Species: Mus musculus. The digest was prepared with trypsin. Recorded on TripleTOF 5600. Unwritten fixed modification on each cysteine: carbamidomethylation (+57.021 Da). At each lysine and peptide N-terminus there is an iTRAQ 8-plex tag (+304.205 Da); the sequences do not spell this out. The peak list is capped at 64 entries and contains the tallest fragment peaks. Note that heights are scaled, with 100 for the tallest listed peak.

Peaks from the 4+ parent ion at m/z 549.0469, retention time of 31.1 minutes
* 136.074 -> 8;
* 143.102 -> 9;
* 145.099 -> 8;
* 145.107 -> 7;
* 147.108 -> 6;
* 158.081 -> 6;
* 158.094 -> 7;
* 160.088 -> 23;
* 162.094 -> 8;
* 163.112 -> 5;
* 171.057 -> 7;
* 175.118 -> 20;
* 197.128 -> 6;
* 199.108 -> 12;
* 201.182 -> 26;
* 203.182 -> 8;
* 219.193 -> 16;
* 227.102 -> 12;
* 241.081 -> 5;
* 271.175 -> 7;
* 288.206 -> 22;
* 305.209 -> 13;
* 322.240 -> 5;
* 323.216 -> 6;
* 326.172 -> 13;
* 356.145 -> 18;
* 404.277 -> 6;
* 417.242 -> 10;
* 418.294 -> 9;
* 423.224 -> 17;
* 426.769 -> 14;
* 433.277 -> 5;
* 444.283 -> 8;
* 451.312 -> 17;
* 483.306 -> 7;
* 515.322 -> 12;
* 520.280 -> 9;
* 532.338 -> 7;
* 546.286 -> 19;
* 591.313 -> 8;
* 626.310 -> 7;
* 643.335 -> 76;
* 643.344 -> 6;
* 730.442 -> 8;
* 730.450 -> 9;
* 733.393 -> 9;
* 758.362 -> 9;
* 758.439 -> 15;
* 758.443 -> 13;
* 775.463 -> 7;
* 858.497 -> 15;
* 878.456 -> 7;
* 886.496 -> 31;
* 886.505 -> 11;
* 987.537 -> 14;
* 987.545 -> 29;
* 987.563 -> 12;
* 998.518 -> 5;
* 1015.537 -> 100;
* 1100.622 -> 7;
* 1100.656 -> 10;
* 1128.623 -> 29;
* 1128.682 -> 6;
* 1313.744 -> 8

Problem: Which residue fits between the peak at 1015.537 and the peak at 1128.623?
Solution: Observed difference: 113.086. Matching residue: leucine or isoleucine (L/I). Residue mass: 113.084.

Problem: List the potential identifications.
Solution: {"RAPEQELPPLDPEEIR": "99%"}

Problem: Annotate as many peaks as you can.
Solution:
158.09 → y1-NH3
175.12 → y1
271.18 → y2-NH3
288.21 → y2
305.21 → intact tag
326.17 → int PLD
356.15 → int PEE
417.24 → y3
423.22 → int PPLD
515.32 → b2-NH3
546.29 → y4
626.31 → y5-NH3
643.34 → y5
730.45 → a4
758.36 → y6
758.44 → b4
886.51 → b5
987.55 → a6
998.52 → b6-NH3
1015.54 → b6
1128.62 → b7

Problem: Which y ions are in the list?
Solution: y1, y2, y3, y4, y5 and y6.

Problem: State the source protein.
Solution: Ribonucleoprotein PTB-binding 1 (Raver1, Q9CW46), residues 30 to 45.